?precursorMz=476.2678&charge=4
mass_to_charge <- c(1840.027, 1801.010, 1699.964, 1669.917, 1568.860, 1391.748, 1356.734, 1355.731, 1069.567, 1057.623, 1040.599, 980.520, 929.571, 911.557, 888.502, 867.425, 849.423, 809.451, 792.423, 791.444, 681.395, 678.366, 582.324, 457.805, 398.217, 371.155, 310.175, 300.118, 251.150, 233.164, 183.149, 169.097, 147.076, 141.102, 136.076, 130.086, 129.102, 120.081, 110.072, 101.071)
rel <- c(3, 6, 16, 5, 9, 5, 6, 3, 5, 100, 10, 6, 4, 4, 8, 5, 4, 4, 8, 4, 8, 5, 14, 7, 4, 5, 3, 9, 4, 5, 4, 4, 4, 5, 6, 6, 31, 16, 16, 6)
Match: IFLHPGESVIQVSGKYK
Probability correct: 90%
Chemical formula: C89H140N22O24
Intensity explained: 41%
Taxon: Mus musculus
Order not shown by the fragments: I1-H4, P5-V9, S13-K15, Y16-K17
Marked peaks: {"immonium Q": 101.071, "immonium H": 110.072, "immonium F": 120.081, "y1-H2O": 129.102, "y1-NH3": 130.086, "immonium Y": 136.076, "y2-NH3++": 147.076, "a2": 233.164, "y2": 310.175, "int. PGES": 371.155, "int. FLH": 398.217, "y5": 582.324, "y6": 681.395, "y7-H2O": 791.444, "y7-NH3": 792.423, "y7": 809.451, "b9": 980.520, "y13": 1391.748}

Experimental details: Sample from Mus musculus. Take into account that no protease digestion was applied to these peptides. For these measurements the instrument was Q Exactive.